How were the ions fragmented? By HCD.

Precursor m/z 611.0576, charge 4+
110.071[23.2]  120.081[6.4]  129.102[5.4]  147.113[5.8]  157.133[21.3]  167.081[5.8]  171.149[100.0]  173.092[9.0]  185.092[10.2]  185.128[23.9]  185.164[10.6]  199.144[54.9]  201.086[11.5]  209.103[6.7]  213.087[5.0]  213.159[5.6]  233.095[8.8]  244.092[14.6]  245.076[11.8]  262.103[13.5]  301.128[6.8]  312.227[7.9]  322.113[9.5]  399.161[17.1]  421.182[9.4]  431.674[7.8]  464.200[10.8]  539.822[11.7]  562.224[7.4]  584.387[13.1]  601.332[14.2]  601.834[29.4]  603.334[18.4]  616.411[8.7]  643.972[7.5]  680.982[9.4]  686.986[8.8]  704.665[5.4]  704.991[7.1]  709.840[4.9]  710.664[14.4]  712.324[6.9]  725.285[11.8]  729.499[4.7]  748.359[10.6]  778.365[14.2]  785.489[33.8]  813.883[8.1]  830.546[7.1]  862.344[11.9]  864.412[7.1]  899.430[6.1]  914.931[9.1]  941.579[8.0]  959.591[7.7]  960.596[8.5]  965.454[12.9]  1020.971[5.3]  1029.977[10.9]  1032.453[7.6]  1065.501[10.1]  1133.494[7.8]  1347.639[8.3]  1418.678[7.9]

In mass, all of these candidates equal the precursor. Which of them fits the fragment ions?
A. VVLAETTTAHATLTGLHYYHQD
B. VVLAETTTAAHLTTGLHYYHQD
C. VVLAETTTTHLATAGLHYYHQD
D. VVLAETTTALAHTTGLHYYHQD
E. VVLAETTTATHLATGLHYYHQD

A fits best.

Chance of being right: 99%
Peak labels: 110.071 is immonium H; 157.133 is int. LA-CO; 171.149 is a2; 173.092 is int. TA; 185.128 is int. LA; 185.164 is int. VL-CO; 199.144 is b2; 201.086 is int. AE; 209.103 is int. AH; 213.159 is int. VL; 244.092 is y2-H2O; 245.076 is y2-NH3; 262.103 is y2; 301.128 is int. HY; 312.227 is b3; 399.161 is y3; 431.674 is y6 2+; 562.224 is y4; 643.972 is y17 3+; 686.986 is y18 3+; 709.840 is y12 2+; 710.664 is y19 3+; 725.285 is y5; 748.359 is y20 3+; 778.365 is y13 2+; 813.883 is y14 2+; 862.344 is y6; 864.412 is y15 2+; 914.931 is y16 2+; 965.454 is y17 2+; 1020.971 is y18-H2O 2+; 1029.977 is y18 2+; 1032.453 is y8; 1065.501 is y19 2+; 1133.494 is y9; 1347.639 is y11; 1418.678 is y12